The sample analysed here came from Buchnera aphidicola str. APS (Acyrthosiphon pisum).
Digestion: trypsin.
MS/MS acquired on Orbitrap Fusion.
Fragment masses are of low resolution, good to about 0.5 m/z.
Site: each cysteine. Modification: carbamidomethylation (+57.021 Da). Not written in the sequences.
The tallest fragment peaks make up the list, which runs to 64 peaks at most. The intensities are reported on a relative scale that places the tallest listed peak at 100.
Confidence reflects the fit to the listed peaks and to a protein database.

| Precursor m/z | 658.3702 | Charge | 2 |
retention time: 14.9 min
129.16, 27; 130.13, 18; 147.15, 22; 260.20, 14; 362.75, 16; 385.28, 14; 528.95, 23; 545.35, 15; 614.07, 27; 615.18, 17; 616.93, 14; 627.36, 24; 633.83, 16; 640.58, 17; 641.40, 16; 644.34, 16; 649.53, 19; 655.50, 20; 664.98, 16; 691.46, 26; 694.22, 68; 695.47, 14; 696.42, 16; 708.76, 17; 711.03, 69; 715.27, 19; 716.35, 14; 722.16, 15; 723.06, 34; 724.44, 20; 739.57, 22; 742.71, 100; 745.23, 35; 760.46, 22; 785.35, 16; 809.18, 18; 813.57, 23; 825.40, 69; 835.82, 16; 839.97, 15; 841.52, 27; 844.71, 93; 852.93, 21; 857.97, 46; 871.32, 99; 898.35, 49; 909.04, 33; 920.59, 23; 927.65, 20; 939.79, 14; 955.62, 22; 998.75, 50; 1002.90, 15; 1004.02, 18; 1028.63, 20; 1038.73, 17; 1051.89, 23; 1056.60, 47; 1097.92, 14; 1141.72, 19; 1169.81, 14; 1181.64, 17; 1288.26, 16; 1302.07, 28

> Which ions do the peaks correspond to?
y1 +K at 147.15, y2 +L at 260.20, b6 at 655.50, b8 +SV at 841.52, b9 +N at 955.62, b10 +T at 1056.60, b10 2+ at 528.95, b11 +L at 1169.81, y6-NH3 at 644.34, b7-H2O at 724.44, b10-H2O at 1038.73, a1 or y1-H2O at 129.16, y11-H2O or a11 at 1141.72, prec-H2O 2+ at 649.53

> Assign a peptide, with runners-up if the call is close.
  RAEVAQSVNTLK | 0.99

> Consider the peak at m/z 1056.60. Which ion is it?
It is b10 at m/z 1056.60: the first 10 residues (RAEVAQSVNT), charge 1+.